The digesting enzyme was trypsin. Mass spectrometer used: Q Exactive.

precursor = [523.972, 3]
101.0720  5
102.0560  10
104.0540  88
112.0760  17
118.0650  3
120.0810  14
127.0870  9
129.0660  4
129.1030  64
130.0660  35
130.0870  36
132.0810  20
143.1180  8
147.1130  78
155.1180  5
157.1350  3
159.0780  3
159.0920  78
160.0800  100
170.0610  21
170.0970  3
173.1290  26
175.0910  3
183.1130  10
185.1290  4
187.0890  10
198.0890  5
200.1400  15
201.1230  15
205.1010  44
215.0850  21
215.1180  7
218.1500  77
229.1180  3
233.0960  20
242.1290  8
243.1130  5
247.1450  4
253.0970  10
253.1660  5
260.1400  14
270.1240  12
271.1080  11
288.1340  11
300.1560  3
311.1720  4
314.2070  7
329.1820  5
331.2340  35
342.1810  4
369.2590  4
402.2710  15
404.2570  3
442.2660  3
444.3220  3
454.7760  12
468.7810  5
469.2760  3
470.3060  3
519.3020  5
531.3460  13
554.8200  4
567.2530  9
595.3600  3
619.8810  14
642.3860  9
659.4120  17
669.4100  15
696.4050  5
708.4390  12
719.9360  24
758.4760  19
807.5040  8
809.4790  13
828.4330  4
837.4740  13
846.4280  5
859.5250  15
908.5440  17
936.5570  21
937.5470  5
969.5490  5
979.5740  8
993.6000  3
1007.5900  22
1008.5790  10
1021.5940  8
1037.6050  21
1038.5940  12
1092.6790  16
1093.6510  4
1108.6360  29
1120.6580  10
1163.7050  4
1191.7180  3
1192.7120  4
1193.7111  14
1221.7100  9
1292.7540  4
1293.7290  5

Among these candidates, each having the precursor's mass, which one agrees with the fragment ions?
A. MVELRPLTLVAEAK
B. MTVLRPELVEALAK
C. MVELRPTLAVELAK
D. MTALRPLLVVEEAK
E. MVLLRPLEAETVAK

Chosen: B (MTVLRPELVEALAK). A count of matched b and y ions gives 3 for A, 8 for B, 4 for C, 5 for D and 3 for E.

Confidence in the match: near certain
Fragment assignments: 147.1130: y1+ | 218.1500: y2+ | 331.2340: y3+ | 402.2710: y4+ | 619.8810: y11++ | 669.4100: y12++ | 719.9360: y13++ | 233.0960: b2+ | 129.1030: y1-H2O+ | 130.0870: y1-NH3+ | 200.1400: y2-H2O+ | 201.1230: y2-NH3+ | 314.2070: y3-NH3+ | 1108.6360: y10-NH3+ | 554.8200: y10-NH3++ | 1221.7100: y11-NH3+ | 215.0850: b2-H2O+ | 1021.5940: b9-H2O+ | 205.1010: a2+ | 300.1560: internal VEA | 369.2590: internal VLR | 470.3060: internal TVLR | 102.0560: immonium E | 104.0540: immonium M